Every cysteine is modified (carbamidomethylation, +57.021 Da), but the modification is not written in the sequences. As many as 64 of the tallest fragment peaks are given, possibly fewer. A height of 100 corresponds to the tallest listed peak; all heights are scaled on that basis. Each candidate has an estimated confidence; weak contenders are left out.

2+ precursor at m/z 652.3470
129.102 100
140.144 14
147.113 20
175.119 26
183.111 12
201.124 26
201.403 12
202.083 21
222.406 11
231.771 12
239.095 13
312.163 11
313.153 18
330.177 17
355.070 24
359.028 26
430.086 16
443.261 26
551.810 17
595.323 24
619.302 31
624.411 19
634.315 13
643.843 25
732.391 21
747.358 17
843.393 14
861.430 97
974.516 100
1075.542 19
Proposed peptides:
1. NSKIEISELN[Deamidated]R (fairly high, 95%)
Modified residues: deamidation on N10 | Formula: C54H94N16O21 | Theoretical neutral mass: 1302.6779 Da | Precursor error: +1.2 ppm | Explained intensity: 56% | Source protein: Keratin, type II cytoskeletal 1 (KRT1, P04264) | Protein positions: 393-403 | Protein's organism: Homo sapiens
Fragment matches: 175.119 = y1 +R, 619.302 = y5, 732.391 = y6 +I, 861.430 = y7 +E, 974.516 = y8 +I, 551.810 = y9++ +K, 595.323 = y10++ +S, 202.083 = b2 +NS, 330.177 = b3 +K, 443.261 = b4 +I, 312.163 = b3-H2O, 313.153 = b3-NH3, 183.111 = IS-H2O internal, 201.124 = IS internal

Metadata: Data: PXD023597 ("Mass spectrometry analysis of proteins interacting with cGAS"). The sample is from Homo sapiens. Recorded for this sample: strain: HEK293A; material: cell lysate immunoprecipitate; extract: S-protein agarose pull-down, SDS-PAGE gel slices, trypsin digest. Enzymatic digestion was performed using trypsin. Spectra were acquired by HCD fragmentation; the instrument was LTQ Orbitrap Elite.